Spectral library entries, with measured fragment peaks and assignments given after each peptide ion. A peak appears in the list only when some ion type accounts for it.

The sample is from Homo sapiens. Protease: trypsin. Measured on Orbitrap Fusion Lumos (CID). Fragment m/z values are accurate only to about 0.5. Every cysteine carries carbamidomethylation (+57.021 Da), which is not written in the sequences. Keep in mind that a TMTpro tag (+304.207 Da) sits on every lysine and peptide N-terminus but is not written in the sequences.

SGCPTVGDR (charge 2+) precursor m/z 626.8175
609.2,100 b3
1078.6,80 b8
617.8,60 precursor-H2O(2+)
861.5,24 y8
906.4,22 b6
1079.5,17 b8 iso1
644.3,12 y6
807.3,12 b5
392.4,10 b1
581.2,8 a3
330.1,7 y3-NH3
610.1,7 b3 iso1
Estimated confidence: 95%